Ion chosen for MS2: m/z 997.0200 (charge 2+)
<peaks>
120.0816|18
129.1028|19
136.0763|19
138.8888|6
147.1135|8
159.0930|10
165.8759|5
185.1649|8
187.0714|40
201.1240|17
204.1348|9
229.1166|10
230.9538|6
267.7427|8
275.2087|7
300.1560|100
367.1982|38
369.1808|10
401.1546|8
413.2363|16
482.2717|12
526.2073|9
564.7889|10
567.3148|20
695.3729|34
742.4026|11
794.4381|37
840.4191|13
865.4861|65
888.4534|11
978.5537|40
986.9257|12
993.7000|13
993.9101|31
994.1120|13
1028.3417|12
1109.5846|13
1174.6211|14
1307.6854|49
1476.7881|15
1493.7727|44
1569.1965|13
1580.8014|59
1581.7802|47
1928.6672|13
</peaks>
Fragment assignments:
- y1, 147.1135
- y2, 204.1348
- y3, 367.1982
- y5, 567.3148
- y6, 695.3729
- y7, 794.4381
- y8, 865.4861
- y9, 978.5537
- y12, 1307.6854
- y13, 1493.7727
- y14, 1580.8014
- b2, 187.0714
- b3, 300.1560
- b4, 413.2363
- y1-H2O, 129.1028
- LS internal, 201.1240
- imm Y, 136.0763
- imm W, 159.0930
ID: DALLSWDDVLAVQSLYGK 99%
Share of listed intensity explained: 64%; Cleavages seen: 13 of 17; Order not shown by the fragments: D1-A2, D7-V9, S14-L15

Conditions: The sample analysed here came from Homo sapiens. Digestion was done with trypsin. Precursor fragmentation: HCD.